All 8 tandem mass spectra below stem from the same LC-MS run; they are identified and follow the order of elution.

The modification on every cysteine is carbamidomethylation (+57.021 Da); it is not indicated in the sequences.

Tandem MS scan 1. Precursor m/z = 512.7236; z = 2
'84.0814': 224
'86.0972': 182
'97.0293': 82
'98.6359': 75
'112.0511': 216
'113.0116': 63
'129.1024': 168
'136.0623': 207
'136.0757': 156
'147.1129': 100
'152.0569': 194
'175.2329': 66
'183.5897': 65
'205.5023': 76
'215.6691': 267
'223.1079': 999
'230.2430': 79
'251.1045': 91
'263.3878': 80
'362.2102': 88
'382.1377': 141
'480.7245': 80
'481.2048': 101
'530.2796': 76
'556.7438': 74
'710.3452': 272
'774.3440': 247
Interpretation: SYDEHVM[+15.9949]K
Confidence: 90%
Calculated monoisotopic mass: 1023.4331 Da
Explained intensity: 59%
Stretches of unproven order: S1-Y2, D3-E4, H5-M7
What each peak is: 147.11 y1 | 530.28 y4 | 774.34 y6 | 251.10 b2 | 129.10 y1-H2O | 710.35 y6-CH4SO | 223.11 a2 | 480.72 precursor-CH4SO²⁺ | 382.14 int. DEH | 481.20 int. DEHV | 84.08 imm(K-NH3) | 136.08 imm(Y)

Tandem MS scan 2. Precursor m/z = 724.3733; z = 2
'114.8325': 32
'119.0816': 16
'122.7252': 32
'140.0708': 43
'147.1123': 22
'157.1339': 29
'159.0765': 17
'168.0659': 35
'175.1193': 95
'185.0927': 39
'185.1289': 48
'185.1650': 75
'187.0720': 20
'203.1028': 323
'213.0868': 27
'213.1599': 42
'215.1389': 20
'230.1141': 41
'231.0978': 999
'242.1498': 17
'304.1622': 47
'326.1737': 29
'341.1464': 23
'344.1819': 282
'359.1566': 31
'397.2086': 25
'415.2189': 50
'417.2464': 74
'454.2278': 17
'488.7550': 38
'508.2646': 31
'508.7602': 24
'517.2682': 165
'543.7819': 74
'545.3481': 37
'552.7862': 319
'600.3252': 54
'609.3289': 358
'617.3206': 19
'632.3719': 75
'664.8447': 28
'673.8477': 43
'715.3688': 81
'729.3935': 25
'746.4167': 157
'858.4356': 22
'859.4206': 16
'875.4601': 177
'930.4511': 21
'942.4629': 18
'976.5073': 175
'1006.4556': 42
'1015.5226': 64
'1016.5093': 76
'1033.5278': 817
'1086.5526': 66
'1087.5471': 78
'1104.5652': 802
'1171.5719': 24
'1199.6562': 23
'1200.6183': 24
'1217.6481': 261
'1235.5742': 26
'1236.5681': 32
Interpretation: TEIAGTENSKLER
Confidence: 99%
Calculated monoisotopic mass: 1446.7314 Da
Explained intensity: 90%
Stretches of unproven order: S9-K10
What each peak is: 175.12 y1 | 304.16 y2 | 417.25 y3 | 632.37 y5 | 746.42 y6 | 875.46 y7 | 976.51 y8 | 488.76 y8²⁺ | 1033.53 y9 | 517.27 y9²⁺ | 1104.57 y10 | 552.79 y10²⁺ | 1217.65 y11 | 609.33 y11²⁺ | 673.85 y12²⁺ | 231.10 b2 | 344.18 b3 | 415.22 b4 | 729.39 y6-NH3 | 858.44 y7-NH3 | 1015.52 y9-H2O | 1016.51 y9-NH3 | 508.26 y9-H2O²⁺ | 1086.55 y10-H2O | 1087.55 y10-NH3 | 543.78 y10-H2O²⁺ | 1200.62 y11-NH3 | 600.33 y11-H2O²⁺ | 664.84 y12-H2O²⁺ | 213.09 b2-H2O | 326.17 b3-H2O | 397.21 b4-H2O | 454.23 b5-H2O | 203.10 a2 | 715.37 precursor-H2O²⁺ | 157.13 int. IA-CO | 159.08 int. GT | 185.13 int. IA | 230.11 int. AGT | 242.15 int. IAG | 359.16 int. AGTE

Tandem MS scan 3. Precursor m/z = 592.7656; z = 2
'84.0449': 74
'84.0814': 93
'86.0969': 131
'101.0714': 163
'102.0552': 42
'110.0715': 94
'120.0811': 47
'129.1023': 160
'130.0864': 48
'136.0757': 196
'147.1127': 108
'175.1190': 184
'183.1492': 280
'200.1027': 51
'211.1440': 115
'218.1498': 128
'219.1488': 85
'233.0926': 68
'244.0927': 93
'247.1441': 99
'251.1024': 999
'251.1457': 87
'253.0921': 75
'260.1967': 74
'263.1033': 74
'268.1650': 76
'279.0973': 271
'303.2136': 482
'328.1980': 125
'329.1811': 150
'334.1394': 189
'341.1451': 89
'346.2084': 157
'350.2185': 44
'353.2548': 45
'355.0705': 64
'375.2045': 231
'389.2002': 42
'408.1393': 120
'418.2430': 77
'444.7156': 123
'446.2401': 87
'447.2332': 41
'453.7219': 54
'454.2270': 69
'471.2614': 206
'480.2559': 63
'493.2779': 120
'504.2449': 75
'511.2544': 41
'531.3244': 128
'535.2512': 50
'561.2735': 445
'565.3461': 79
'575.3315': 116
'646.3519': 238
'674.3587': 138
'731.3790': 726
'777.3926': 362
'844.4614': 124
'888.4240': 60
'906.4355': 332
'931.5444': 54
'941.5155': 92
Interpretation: DYEMDLDKR
Confidence: 99%
Calculated monoisotopic mass: 1183.5179 Da
Explained intensity: 42%
Stretches of unproven order: none
What each peak is: 175.12 y1 | 303.21 y2 | 418.24 y3 | 531.32 y4 | 646.35 y5 | 777.39 y6 | 389.20 y6²⁺ | 906.44 y7 | 453.72 y7²⁺ | 535.25 y8²⁺ | 279.10 b2 | 408.14 b3 | 888.42 y7-H2O | 444.72 y7-H2O²⁺ | 251.10 a2 | 84.04 imm(E-H2O) | 84.08 imm(K-NH3) | 86.10 imm(L/I) | 102.06 imm(E) | 136.08 imm(Y)
Probable co-eluting peptide: AGDPIGLGGNTGR [z=2] - 244.09 b3 | 341.15 b4 | 447.23 y4 | 454.23 b5 | 511.25 b6 | 561.27 y6 | 674.36 y7 | 731.38 y8 | 844.46 y9 | 941.52 y10

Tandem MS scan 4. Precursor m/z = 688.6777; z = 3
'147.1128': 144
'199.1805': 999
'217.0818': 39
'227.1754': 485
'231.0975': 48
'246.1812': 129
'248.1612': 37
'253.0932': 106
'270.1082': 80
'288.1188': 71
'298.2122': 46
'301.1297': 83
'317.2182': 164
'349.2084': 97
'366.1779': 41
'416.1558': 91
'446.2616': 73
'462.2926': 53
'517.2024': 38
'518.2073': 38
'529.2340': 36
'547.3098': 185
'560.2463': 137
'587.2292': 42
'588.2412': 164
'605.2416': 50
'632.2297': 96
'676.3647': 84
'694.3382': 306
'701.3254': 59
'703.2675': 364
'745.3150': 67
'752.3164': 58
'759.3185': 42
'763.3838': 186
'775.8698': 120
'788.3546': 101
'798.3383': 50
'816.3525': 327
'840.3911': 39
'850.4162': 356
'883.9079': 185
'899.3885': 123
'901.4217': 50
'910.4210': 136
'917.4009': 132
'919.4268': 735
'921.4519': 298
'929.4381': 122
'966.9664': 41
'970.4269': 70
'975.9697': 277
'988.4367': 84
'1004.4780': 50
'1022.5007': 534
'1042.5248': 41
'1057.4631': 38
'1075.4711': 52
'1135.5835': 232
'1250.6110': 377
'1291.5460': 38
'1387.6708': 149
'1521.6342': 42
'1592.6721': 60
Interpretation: ILASEYHDITASSETEAVK
Confidence: 99%
Calculated monoisotopic mass: 2063.0059 Da
Explained intensity: 72%
Stretches of unproven order: S13-E14
What each peak is: 147.11 y1 | 246.18 y2 | 317.22 y3 | 446.26 y4 | 547.31 y5 | 763.38 y7 | 850.42 y8 | 921.45 y9 | 1022.50 y10 | 1135.58 y11 | 1250.61 y12 | 1387.67 y13 | 694.34 y13²⁺ | 775.87 y14²⁺ | 840.39 y15²⁺ | 883.91 y16²⁺ | 919.43 y17²⁺ | 975.97 y18²⁺ | 227.18 b2 | 298.21 b3 | 929.44 b8 | 1042.52 b9 | 910.42 y17-H2O²⁺ | 966.97 y18-H2O²⁺ | 199.18 a2 | 217.08 int. SE | 231.10 int. ET | 253.09 int. HD | 270.11 int. ASE-H2O | 288.12 int. ASE | 301.13 int. YH | 366.18 int. HDI | 416.16 int. YHD | 517.20 int. SEYH

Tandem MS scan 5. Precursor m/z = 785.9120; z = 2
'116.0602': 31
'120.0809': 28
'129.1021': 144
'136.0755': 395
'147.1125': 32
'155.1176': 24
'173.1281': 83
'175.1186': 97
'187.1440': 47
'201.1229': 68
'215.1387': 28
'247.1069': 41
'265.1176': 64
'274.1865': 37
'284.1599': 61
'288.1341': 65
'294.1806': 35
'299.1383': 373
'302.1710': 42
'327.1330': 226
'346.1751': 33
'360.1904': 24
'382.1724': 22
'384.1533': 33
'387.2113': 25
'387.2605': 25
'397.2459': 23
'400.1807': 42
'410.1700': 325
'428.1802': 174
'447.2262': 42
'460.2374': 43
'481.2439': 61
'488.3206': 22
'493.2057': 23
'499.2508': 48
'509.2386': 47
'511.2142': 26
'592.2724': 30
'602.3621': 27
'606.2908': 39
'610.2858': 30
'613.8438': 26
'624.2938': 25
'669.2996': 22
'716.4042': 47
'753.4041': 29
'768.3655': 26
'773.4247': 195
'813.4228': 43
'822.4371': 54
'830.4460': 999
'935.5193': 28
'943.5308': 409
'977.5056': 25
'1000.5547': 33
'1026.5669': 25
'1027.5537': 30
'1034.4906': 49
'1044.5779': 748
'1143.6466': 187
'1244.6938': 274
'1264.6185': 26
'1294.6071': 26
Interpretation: YYTVTLGGNNTIVR
Confidence: 99%
Calculated monoisotopic mass: 1569.8151 Da
Explained intensity: 81%
Stretches of unproven order: T11-I12
What each peak is: 175.12 y1 | 274.19 y2 | 488.32 y4 | 602.36 y5 | 716.40 y6 | 773.42 y7 | 830.45 y8 | 943.53 y9 | 1044.58 y10 | 1143.65 y11 | 1244.69 y12 | 327.13 b2 | 428.18 b3 | 813.42 y8-NH3 | 1026.57 y10-H2O | 1027.55 y10-NH3 | 613.84 y12-H2O²⁺ | 410.17 b3-H2O | 509.24 b4-H2O | 610.29 b5-H2O | 299.14 a2 | 173.13 int. TV-CO | 187.14 int. TL-CO | 201.12 int. TV | 215.14 int. TL | 247.11 int. YT-H2O | 265.12 int. YT | 284.16 int. TVT-H2O | 302.17 int. TVT | 136.08 imm(Y)

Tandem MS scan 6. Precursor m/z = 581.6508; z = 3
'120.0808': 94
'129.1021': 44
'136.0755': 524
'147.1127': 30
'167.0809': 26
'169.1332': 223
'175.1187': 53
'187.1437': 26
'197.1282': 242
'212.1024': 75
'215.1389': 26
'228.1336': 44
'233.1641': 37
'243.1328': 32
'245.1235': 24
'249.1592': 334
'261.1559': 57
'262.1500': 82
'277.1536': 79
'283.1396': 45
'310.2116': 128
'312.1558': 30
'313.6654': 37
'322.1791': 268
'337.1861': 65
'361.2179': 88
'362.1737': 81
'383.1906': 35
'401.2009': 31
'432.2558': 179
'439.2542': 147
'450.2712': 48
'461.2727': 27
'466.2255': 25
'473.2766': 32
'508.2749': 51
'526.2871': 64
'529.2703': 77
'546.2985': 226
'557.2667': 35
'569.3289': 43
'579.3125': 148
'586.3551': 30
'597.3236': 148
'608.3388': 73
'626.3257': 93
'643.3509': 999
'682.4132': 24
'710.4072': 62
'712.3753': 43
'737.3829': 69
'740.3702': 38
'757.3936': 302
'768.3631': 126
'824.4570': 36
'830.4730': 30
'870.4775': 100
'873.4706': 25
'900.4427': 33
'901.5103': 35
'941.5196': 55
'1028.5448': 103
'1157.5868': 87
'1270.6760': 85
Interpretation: YLPVIESALNPNAVSR
Confidence: 99%
Calculated monoisotopic mass: 1741.9363 Da
Explained intensity: 78%
Stretches of unproven order: Y1-L2, P3-V4
What each peak is: 175.12 y1 | 262.15 y2 | 361.22 y3 | 432.26 y4 | 546.30 y5 | 643.35 y6 | 322.18 y6²⁺ | 757.39 y7 | 870.48 y8 | 941.52 y9 | 1028.54 y10 | 1157.59 y11 | 1270.68 y12 | 277.15 b2 | 473.28 b4 | 586.36 b5 | 873.47 b8 | 245.12 y2-NH3 | 529.27 y5-NH3 | 626.33 y6-NH3 | 313.67 y6-NH3²⁺ | 740.37 y7-NH3 | 249.16 a2 | 169.13 int. PV-CO | 197.13 int. PV | 212.10 int. NP | 215.14 int. IE-CO | 228.13 int. LN | 243.13 int. IE | 283.14 int. PNA | 310.21 int. LPV | 401.20 int. IESA | 439.25 int. PVIE | 526.29 int. PVIES | 597.32 int. PVIESA | 136.08 imm(Y)

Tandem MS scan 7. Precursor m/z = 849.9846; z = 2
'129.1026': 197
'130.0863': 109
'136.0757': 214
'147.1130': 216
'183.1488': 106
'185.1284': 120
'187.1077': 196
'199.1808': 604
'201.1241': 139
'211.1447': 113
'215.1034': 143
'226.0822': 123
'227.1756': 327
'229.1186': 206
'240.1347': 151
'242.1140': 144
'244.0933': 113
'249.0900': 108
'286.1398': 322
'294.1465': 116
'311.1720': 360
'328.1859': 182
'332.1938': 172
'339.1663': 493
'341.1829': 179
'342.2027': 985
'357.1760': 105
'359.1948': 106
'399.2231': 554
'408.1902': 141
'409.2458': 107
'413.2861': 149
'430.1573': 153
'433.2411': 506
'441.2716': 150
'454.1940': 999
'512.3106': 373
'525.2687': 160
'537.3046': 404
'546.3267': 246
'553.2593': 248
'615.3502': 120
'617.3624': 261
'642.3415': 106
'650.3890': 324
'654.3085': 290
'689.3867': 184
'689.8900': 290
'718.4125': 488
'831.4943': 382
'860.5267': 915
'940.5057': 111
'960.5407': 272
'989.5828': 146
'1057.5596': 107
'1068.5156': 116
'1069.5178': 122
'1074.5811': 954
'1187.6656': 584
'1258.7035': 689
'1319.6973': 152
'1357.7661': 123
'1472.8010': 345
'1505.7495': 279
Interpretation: IIDVAINEITAITGQK
Confidence: 99%
Calculated monoisotopic mass: 1697.9564 Da
Explained intensity: 60%
Stretches of unproven order: G14-Q15
What each peak is: 147.11 y1 | 332.19 y3 | 433.24 y4 | 546.33 y5 | 617.36 y6 | 718.41 y7 | 831.49 y8 | 960.54 y9 | 1074.58 y10 | 1187.67 y11 | 1258.70 y12 | 1357.77 y13 | 1472.80 y14 | 227.18 b2 | 342.20 b3 | 441.27 b4 | 512.31 b5 | 129.10 y1-H2O | 130.09 y1-NH3 | 1057.56 y10-NH3 | 199.18 a2 | 185.13 int. AI | 187.11 int. DV-CO | 201.12 int. ID-CO | 215.10 int. DV | 226.08 int. NE-H2O | 229.12 int. ID | 244.09 int. NE | 286.14 int. DVA | 328.19 int. IDV | 339.17 int. INE-H2O | 357.18 int. INE | 399.22 int. IDVA

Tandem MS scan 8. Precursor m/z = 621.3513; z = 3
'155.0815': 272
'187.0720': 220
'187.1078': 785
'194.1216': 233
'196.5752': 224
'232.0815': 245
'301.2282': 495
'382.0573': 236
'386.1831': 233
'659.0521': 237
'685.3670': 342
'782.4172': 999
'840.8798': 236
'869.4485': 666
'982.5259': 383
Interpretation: GETVLLPGIISPSFIYR
Confidence: 90%
Calculated monoisotopic mass: 1861.0349 Da
Explained intensity: 50%
Stretches of unproven order: G1-E2, T3-I9, S13-R17
What each peak is: 685.37 y5 | 782.42 y6 | 869.45 y7 | 982.53 y8 | 187.07 b2 | 155.08 int. PG

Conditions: In terms of species, the sample is from Segatella baroniae B14. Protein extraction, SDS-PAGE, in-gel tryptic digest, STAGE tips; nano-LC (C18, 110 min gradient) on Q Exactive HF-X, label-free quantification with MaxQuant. The sample: strain: B14; material: cells; medium: M2-B. Digestion protease: trypsin. Fragmented using HCD.